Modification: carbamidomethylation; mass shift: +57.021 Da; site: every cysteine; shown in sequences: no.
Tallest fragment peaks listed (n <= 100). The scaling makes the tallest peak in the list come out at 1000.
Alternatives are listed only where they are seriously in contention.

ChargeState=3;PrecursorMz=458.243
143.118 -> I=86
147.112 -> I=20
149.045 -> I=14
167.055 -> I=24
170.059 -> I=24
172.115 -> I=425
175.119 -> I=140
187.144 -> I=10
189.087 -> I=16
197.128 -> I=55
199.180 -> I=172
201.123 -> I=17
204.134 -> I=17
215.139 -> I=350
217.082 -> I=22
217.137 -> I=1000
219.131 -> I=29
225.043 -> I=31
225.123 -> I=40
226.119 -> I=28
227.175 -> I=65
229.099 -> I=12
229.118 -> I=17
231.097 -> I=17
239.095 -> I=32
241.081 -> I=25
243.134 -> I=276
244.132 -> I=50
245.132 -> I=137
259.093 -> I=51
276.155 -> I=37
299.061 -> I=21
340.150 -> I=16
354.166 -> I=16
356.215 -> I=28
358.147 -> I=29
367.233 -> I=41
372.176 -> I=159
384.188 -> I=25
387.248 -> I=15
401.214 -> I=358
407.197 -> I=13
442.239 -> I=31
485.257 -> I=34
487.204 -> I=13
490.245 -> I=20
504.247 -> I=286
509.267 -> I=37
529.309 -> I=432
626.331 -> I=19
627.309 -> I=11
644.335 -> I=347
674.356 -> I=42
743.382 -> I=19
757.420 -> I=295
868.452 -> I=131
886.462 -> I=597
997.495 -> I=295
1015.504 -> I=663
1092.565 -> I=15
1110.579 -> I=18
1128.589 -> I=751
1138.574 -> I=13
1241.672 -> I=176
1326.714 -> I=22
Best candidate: MIIEELDKPER
Confidence: almost certain
Not ruled out: none in contention
Modified residues: none; Elemental formula: C59H101N15O20S; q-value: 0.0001; Species: Caenorhabditis elegans; Observed mass: 1371.707 Da
Assigned peaks: y1 175.119, internal II-CO 199.180, internal LD-CO 201.123, internal IE-CO 215.139, a2 217.137, internal IE-H2O 225.123, internal II 227.175, internal LD 229.118, internal EE-CO 231.097, internal EE-H2O 241.081, internal IE 243.134, b2 245.132, internal EE 259.093, internal IEE-H2O 354.166, internal IIE 356.215, internal IEE 372.176, y3-NH3 384.188, y3 401.214, internal IIEE 485.257, internal EELD 487.204, y4 529.309, y5-H2O 626.331, y5-NH3 627.309, y5 644.335, y6 757.420, y7-H2O 868.452, y7 886.462, y8-H2O 997.495, y8 1015.504, y9-H2O 1110.579, y9 1128.589, y10 1241.672

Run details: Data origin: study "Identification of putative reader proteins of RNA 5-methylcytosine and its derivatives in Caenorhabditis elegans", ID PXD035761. The sample derives from Caenorhabditis elegans. Experimental condition: material: whole worm lysate, RNA bait pulldown; time: gravid adult; medium: NGM plates with E. coli HB101. The enzyme used for digestion was trypsin. Source instrument: Q Exactive. Fragments with a clear isotope pattern were recalculated as singly charged ions.